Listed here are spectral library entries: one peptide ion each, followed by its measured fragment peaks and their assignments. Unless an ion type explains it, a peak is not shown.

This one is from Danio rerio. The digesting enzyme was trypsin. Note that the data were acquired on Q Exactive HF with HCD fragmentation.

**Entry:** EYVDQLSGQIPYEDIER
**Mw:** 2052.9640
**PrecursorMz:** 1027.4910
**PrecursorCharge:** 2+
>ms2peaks
136.076	6.5 imm(Y)
175.119	13.7 y1
244.093	10.5 int(DQ)
265.118	13.0 a2
293.113	13.1 b2
343.160	4.7 int(VDQ)
374.170	4.9 b3-H2O
417.247	8.1 y3
489.198	6.0 b4-H2O
506.222	4.4 int(YVDQ)
532.274	6.2 y4
617.257	4.9 b5-H2O
618.245	3.9 b5-NH3
635.271	5.7 b5
730.341	8.5 b6-H2O
748.343	5.8 b6
921.433	100.0 y7
1020.468	9.0 b9
1034.510	20.1 y8
1162.558	4.9 y9
1219.606	24.7 y10
1306.636	46.6 y11
1419.724	19.1 y12
1662.792	6.7 y14
END
Reliability: 0.99